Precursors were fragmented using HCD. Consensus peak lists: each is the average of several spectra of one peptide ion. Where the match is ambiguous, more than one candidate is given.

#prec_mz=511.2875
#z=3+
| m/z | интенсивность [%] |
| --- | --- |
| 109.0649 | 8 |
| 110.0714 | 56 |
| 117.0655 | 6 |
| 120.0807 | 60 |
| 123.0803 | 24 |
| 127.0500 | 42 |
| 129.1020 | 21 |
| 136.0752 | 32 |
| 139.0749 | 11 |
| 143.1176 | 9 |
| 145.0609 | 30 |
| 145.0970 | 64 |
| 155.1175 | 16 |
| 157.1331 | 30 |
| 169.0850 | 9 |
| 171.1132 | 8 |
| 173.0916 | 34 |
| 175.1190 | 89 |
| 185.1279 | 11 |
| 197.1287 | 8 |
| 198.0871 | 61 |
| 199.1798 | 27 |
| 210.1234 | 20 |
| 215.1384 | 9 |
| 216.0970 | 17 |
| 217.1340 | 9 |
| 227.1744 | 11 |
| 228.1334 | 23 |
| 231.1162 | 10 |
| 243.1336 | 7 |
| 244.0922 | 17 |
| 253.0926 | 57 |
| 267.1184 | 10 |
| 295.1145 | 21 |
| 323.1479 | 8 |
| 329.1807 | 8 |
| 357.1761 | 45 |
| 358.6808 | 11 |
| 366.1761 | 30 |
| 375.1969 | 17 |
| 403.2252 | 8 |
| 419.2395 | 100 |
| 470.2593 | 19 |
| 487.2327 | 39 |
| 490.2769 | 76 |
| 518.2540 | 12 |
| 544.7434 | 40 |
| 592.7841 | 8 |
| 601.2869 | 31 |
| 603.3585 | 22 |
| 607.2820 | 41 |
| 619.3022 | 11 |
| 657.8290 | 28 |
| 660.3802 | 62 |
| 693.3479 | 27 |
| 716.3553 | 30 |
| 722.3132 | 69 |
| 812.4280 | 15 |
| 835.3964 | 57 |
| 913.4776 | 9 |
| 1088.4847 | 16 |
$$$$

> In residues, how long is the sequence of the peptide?
Peptide length = 14 residues.

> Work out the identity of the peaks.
{"175.1190": "y1+ +R", "419.2395": "y3+ +PF", "210.1234": "y3++", "490.2769": "y4+ +A", "603.3585": "y5+ +L", "660.3802": "y6+ +G", "228.1334": "b2+ +IN", "357.1761": "b3+ +E", "470.2593": "b4+ +L", "329.1807": "a3+", "120.0807": "imm(F)"}

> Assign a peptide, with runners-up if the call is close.
INELLTSTGLAPFR
Estimated confidence: 0.99

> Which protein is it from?
Ribosome-associated ATPase (rbbA, P37624), residues 128 to 141.